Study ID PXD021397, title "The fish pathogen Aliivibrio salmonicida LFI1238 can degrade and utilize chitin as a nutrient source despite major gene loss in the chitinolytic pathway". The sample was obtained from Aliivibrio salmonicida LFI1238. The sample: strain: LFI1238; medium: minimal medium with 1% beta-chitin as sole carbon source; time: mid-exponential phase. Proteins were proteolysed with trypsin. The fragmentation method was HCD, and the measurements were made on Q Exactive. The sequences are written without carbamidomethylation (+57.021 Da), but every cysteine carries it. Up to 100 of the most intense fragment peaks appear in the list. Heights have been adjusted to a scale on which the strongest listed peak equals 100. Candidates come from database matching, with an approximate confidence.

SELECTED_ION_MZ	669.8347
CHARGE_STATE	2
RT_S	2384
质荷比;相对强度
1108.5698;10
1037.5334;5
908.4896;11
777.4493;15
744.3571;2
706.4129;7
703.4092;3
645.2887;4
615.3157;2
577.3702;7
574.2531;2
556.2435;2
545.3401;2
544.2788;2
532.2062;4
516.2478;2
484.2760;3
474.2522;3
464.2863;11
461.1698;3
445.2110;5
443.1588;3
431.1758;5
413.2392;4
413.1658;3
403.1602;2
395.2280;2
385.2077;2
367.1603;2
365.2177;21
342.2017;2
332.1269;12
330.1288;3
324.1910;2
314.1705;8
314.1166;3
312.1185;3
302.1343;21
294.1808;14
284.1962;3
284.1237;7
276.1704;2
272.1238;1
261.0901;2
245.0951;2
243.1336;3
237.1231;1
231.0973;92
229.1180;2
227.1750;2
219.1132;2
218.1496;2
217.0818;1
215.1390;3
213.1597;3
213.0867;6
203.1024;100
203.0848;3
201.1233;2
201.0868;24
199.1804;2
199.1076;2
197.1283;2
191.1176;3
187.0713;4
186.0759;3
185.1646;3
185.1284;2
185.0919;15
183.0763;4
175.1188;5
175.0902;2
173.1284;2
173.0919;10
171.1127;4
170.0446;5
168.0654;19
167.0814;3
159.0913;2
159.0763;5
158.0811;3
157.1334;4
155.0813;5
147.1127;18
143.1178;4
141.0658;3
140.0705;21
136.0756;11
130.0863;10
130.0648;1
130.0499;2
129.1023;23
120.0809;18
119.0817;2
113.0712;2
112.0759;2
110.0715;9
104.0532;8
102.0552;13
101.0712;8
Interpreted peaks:
147.1127 → y_1 +K
294.1808 → y_2 +F
365.2177 → y_3 +A
464.2863 → y_4 +V
577.3702 → y_5 +L
706.4129 → y_6 +E
777.4493 → y_7 +A
908.4896 → y_8 +M
1037.5334 → y_9 +E
1108.5698 → y_10 +A
231.0973 → b_2 +TE
302.1343 → b_3 +A
431.1758 → b_4 +E
129.1023 → y_1-18
130.0863 → y_1-17
276.1704 → y_2-18
213.0867 → b_2-18
284.1237 → b_3-18
413.1658 → b_4-18
203.1024 → a_2
143.1178 → int. VA-28
171.1127 → int. VA
173.0919 → int. EA-28
175.0902 → int. MA-28
183.0763 → int. EA-18
185.1646 → int. LV-28
191.1176 → int. AF-28
201.0868 → int. EA
203.0848 → int. MA
213.1597 → int. LV
215.1390 → int. EL-28
219.1132 → int. AF
243.1336 → int. EL
261.0901 → int. EM
284.1962 → int. LVA
312.1185 → int. EAE-18
314.1166 → int. AEM-18
314.1705 → int. AEL
324.1910 → int. ELV-18
330.1288 → int. EAE
332.1269 → int. AEM
342.2017 → int. ELV
413.2392 → int. AELV
445.2110 → int. MAEL
461.1698 → int. EAEM
102.0552 → Imm-E
104.0532 → Imm-M
120.0809 → Imm-F
Candidates:
  TEAEMAELVAFK (confident, 99%)
PTMs: none
Explained intensity: 73%
Backbone bonds with an ion: 10 of 11
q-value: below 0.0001
Organism: Aliivibrio salmonicida
Precursor neutral mass: 1337.655 Da
Residues whose order the peaks leave open: T1-E2